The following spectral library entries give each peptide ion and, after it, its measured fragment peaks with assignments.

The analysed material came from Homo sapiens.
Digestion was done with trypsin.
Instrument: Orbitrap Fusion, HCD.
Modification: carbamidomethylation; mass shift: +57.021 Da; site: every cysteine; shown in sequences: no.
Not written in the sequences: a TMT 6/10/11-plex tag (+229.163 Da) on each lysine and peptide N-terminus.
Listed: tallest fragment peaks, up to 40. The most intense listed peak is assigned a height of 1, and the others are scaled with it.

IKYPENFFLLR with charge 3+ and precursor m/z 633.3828
120.081 ... 0.24 = imm(F)
158.092 ... 0.06 = y1-NH3
173.457 ... 0.22
175.119 ... 0.50 = y1
230.170 ... 0.36 = intact tag
271.177 ... 0.08 = y2-NH3
315.259 ... 0.10 = a1
336.761 ... 0.06
343.254 ... 0.14 = b1
350.759 ... 0.20 = b2(2+)
376.276 ... 0.10
418.294 ... 0.27
432.291 ... 0.32 = b3(2+)
531.338 ... 0.05
545.340 ... 0.18 = b5(2+)
548.356 ... 0.06 = y4
602.361 ... 0.36 = b6(2+)
627.380 ... 0.10 = prec-H2O(3+)
627.712 ... 0.16 = prec-NH3(3+)
661.898 ... 0.17
675.895 ... 0.53 = b7(2+)
695.426 ... 0.06 = y5
700.514 ... 0.05 = b2
735.432 ... 0.10
749.430 ... 0.55 = b8(2+)
778.445 ... 0.25 = y10(2+)
805.973 ... 0.28 = b9(2+)
809.468 ... 0.18 = y6
834.990 ... 0.12
835.492 ... 0.16
862.503 ... 0.12
870.508 ... 0.37
871.008 ... 1.00
886.508 ... 0.05
912.459 ... 0.05
938.514 ... 0.06 = y7
1035.563 ... 0.45 = y8
1198.627 ... 0.14 = y9
1583.880 ... 0.07
1589.897 ... 0.07
Confidence in the match: secure, 99%